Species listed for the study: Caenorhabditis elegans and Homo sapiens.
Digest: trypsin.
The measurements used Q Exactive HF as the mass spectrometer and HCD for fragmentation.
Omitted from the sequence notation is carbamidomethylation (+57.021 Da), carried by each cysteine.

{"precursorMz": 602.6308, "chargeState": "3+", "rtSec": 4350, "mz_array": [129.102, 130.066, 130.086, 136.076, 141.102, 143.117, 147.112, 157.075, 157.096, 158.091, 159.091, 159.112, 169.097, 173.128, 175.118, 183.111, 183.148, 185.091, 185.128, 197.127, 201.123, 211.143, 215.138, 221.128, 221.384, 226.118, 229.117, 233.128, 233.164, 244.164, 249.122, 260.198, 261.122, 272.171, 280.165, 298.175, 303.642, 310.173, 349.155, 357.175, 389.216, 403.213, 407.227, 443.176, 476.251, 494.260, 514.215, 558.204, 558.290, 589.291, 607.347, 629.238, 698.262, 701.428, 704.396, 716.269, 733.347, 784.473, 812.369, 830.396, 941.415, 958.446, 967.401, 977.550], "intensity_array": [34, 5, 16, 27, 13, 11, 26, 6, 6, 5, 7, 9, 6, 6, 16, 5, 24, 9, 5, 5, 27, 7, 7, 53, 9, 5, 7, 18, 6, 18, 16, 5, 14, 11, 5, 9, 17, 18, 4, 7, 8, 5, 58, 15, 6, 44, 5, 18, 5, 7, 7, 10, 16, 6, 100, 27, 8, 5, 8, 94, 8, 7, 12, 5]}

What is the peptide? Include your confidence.
1. APSEEDSLSSVPISPYK - firm

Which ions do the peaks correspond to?
y1 +K at 147.112; y2 +Y at 310.173; y3 +P at 407.227; y4 +S at 494.260; y5 +I at 607.347; y6 +P at 704.396; b2 +AP at 169.097; b5 +SEE at 514.215; b6 +D at 629.238; b7 +S at 716.269; y1-H2O at 129.102; y1-NH3 at 130.086; y3-H2O at 389.216; y4-H2O at 476.251; b7-H2O at 698.262; a2 at 141.102; int(PIS-H2O) at 280.165; int(PIS) at 298.175; int(PSEE) at 443.176; int(PSEED) at 558.204; int(PISPY) at 558.290; immonium Y at 136.076

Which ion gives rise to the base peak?
Peak m/z 704.396 -> y6: the last 6 residues (PISPYK), charge 1+.

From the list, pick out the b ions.
b2, b5, b6 and b7.

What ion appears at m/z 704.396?
m/z 704.396 is labelled y6, which refers to the last 6 residues (PISPYK), charge 1+.